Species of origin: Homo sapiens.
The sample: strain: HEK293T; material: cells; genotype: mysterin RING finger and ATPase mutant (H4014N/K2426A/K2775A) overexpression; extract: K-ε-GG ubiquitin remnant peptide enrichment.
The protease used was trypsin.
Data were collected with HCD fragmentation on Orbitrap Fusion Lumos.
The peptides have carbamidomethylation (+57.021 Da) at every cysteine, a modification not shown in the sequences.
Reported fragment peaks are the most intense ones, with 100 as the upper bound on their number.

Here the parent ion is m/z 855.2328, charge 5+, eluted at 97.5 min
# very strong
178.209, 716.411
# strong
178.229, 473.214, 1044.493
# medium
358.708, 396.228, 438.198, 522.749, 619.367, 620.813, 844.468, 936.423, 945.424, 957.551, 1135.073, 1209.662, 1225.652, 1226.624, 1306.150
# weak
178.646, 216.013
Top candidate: NHDHQEIAVPVANLK[GG]LSCQPMLSLDDFQLQPPVTFR
Confidence in the match: uncertain
Measured neutral mass: 4271.128 Da
Ion assignments: 358.708 y6^2 | 473.214 b8^2 | 522.749 b9^2 | 619.367 y5 | 620.813 b11^2 | 716.411 y6 | 844.468 y7 | 945.424 b8 | 957.551 y8 | 1044.493 b9 | 1135.073 b19^2